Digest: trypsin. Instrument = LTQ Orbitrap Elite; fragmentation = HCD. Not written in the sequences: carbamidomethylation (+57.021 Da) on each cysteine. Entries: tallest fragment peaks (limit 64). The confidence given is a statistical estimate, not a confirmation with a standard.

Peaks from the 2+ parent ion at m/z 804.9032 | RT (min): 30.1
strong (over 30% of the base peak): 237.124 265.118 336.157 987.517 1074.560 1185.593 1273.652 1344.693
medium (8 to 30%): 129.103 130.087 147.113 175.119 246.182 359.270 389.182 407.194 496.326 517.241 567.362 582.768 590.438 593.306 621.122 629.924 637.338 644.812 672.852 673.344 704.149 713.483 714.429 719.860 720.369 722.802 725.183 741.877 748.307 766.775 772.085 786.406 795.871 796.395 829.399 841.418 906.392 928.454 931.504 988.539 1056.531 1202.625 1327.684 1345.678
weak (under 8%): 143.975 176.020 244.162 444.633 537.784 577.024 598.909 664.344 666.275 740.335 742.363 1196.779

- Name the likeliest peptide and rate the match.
  TYAAQSGSEFAHLVK
Match probability: 0.99
Not ruled out: none

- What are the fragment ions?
  1074.560 y10 | 237.124 a2 | 265.118 b2 | 336.157 b3 | 987.517 y9 | 1344.693 y13 | 1273.652 y12 | 1185.593 y11-NH3 | 1202.625 y11 | 129.103 y1-H2O | 147.113 y1 | 407.194 b4 | 796.395 prec-NH3(2+) | 246.182 y2 | 593.306 y11-NH3(2+) | 672.852 y13(2+) | 637.338 y12(2+) | 567.362 y5 | 496.326 y4 | 130.087 y1-NH3 | 359.270 y3 | 517.241 b5-H2O | 389.182 b4-H2O | 714.429 y6 | 664.344 y13-NH3(2+) | 537.784 y10(2+)

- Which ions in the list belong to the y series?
  y1, y2, y3, y4, y5, y6, y9, y10, y11, y12 and y13.

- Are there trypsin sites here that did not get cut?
  No missed cleavages.